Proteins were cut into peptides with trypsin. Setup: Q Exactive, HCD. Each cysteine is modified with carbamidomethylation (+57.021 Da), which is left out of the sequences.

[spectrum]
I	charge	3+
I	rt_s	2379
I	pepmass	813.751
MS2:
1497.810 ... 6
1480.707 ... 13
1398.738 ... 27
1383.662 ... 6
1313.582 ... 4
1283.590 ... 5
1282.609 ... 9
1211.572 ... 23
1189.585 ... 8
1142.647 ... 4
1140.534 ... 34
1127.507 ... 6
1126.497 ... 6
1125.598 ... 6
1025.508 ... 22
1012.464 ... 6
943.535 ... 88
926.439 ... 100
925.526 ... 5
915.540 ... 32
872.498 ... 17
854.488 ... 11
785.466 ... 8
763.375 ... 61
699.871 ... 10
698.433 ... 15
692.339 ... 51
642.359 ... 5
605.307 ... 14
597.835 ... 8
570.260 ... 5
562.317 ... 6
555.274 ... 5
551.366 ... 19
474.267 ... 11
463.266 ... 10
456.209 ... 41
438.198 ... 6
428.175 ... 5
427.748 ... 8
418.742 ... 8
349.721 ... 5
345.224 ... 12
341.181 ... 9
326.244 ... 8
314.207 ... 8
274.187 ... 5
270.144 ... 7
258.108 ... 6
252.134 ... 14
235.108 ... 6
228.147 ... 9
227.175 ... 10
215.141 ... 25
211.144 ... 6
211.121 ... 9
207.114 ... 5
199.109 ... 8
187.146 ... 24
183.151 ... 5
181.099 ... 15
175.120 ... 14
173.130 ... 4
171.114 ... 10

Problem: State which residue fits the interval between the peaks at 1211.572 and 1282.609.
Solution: Subtraction gives 71.037, which matches the residue mass of alanine (A) (71.037).

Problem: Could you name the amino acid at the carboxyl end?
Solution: Arginine, symbol R.

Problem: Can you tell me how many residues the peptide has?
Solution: Its length is 23 residues.

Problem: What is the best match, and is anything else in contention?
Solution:
#1 ARPLLFSSAP[Oxidation]TAADVYASMEAVR | 0.99

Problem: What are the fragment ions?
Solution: 171.114 (int(AV)) | 175.120 (y1) | 183.151 (int(PL-CO)) | 207.114 (int(FS-CO)) | 211.121 (b2-NH3) | 211.144 (int(PL)) | 227.175 (int(LL)) | 228.147 (b2) | 235.108 (int(FS)) | 258.108 (int(AAD)) | 274.187 (y2) | 345.224 (y3) | 349.721 (b6^2) | 427.748 (b8-H2O^2) | 463.266 (b9-H2O^2) | 474.267 (y4) | 551.366 (b5) | 605.307 (y5) | 692.339 (y6) | 698.433 (b6) | 763.375 (y7) | 785.466 (b7) | 854.488 (b8-H2O) | 872.498 (b8) | 915.540 (a9) | 925.526 (b9-H2O) | 926.439 (y8) | 943.535 (b9) | 1025.508 (y9) | 1140.534 (y10) | 1211.572 (y11) | 1282.609 (y12) | 1383.662 (y13)

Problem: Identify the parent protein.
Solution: 8-amino-7-oxononanoate synthase (COPRO5265_1289, B5Y9Z4, Coprothermobacter proteolyticus), residues 262 to 284.

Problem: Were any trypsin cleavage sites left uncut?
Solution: No missed cleavages.

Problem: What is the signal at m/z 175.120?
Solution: At m/z 175.120: y1, corresponding to the last residue (R), charge 1+.